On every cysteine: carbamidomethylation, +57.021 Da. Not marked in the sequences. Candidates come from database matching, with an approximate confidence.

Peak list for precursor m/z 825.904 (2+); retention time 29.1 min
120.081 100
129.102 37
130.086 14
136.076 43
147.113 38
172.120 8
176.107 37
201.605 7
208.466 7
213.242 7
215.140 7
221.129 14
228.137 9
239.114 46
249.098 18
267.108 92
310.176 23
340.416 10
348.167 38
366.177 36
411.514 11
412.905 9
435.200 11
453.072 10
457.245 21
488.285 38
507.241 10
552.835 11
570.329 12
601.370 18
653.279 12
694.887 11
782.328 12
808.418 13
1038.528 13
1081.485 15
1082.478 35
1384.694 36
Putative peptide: HEVSAEEIADIFYK (firm)
Explained intensity: 68%
Backbone bonds with an ion: 8 of 13
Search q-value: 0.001
Neutral mass: 1649.793 Da
Termini: one end was not made by the enzyme
Order not fixed by the main ion series: H1-E2, S4-E6, I8-D10
Peak assignments:
- 147.113: y1
- 310.176: y2
- 457.245: y3
- 570.329: y4
- 1384.694: y12
- 267.108: b2
- 366.177: b3
- 653.279: b6
- 782.328: b7
- 1081.485: b10
- 129.102: y1-H2O
- 130.086: y1-NH3
- 249.098: b2-H2O
- 348.167: b3-H2O
- 435.200: b4-H2O
- 239.114: a2
- 120.081: Imm-F
- 136.076: Imm-Y

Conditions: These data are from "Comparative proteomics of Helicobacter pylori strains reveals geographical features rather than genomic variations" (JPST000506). Sample conditions: organism: Helicobacter pylori. Digestion of the proteins employed trypsin.